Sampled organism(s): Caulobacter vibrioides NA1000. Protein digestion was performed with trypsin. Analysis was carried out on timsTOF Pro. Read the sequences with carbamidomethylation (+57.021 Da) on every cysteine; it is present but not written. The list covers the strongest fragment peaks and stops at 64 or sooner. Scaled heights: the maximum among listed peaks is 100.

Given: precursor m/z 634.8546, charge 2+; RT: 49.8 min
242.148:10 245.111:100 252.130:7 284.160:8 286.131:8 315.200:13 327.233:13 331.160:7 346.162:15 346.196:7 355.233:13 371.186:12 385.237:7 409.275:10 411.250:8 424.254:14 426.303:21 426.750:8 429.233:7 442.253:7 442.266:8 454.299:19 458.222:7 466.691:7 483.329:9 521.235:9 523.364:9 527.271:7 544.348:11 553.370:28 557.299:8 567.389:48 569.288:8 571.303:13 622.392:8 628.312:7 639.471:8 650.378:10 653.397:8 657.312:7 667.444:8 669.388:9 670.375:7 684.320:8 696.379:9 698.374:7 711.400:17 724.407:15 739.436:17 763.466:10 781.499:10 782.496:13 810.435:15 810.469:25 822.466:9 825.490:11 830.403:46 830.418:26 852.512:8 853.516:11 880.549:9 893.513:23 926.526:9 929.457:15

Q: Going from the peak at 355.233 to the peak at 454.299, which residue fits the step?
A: Taking the difference yields 99.066, in agreement with valine (V), residue mass 99.068.

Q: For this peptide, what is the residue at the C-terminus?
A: That is glutamate (E).

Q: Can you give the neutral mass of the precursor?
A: Multiplying (m/z − 1.00728) by 2 gives a neutral mass of 1267.695 Da.

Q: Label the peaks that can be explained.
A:
y2	245.111
y3	346.162
b3	242.148
b4	355.233
b5	454.299
b9	852.512
y7-H2O	684.320
b8-H2O	763.466
a5	426.303

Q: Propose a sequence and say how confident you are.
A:
* IAGLVLVDAATPE | 99%

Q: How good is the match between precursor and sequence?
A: The theoretical m/z is 634.8585, which gives an error of -6.1 ppm.

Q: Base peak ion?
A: That's y2 at m/z 245.111, in other words the last 2 residues (PE), charge 1+.